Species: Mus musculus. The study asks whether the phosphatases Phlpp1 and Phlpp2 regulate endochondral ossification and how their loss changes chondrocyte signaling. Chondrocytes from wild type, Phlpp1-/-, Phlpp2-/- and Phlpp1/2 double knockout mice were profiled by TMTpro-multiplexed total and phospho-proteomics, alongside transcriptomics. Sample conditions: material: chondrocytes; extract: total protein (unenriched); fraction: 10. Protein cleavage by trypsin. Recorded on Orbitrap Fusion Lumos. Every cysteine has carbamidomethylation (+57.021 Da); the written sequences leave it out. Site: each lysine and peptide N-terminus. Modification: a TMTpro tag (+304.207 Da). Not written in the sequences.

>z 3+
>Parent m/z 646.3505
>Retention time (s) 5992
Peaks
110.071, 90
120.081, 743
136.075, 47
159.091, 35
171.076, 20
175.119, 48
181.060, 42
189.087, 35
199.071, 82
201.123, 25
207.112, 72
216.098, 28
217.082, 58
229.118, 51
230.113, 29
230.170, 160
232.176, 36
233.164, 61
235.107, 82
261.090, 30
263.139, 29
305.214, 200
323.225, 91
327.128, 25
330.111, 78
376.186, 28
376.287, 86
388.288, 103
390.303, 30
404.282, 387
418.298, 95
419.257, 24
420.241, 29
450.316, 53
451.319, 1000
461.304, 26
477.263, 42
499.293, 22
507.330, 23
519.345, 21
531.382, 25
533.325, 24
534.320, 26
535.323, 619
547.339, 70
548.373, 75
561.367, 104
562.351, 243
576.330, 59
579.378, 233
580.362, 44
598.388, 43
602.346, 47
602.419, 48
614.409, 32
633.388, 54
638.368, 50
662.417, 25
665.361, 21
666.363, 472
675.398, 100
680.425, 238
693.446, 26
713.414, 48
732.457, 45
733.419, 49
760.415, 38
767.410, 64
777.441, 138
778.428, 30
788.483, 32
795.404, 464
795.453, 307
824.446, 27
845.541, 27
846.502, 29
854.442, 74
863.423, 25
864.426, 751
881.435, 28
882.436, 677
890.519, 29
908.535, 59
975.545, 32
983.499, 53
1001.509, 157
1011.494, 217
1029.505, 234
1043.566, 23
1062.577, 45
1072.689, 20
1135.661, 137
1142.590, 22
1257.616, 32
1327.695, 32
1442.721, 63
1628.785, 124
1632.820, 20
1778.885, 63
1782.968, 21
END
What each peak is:
* 451.319 = y1
* 864.426 = b5-H2O
* 120.081 = immonium F
* 882.436 = b5
* 535.323 = b2
* 666.363 = b3
* 795.404 = b4
* 404.282 = b1
* 795.453 = y4
* 562.351 = y2-NH3
* 680.425 = y3
* 1029.505 = b6
* 579.378 = y2
* 1011.494 = b6-H2O
* 305.214 = cleaved tag
* 1001.509 = a6
* 777.441 = y4-H2O
* 561.367 = y2-H2O
* 376.287 = a1
* 235.107 = SF internal
* 199.071 = ES-H2O internal
* 854.442 = a5
* 207.112 = SF-CO internal
* 767.410 = a4
* 908.535 = y5
* 217.082 = ES internal
* 229.118 = ID internal
* 638.368 = a3
* 189.087 = ES-CO internal
* 1257.616 = b8
* 778.428 = y4-NH3
* 261.090 = ME internal
* 890.519 = y5-H2O
* 230.113 = TQ internal
* 376.186 = FID internal
* 662.417 = y3-H2O
* 201.123 = ID-CO internal
* 507.330 = a2
* 1142.590 = b7
Leading candidate: VMMESFIDTQK (prob. 99%)
Calculated monoisotopic mass: 1936.0295 Da; Error: +0.1 ppm; Matched intensity: 74%; Cleavages seen: 10 of 10; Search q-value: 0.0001; Protein match: DNA replication licensing factor MCM2 (Mcm2, P97310); Protein positions: 797-807; Neutral mass: 1936.030 Da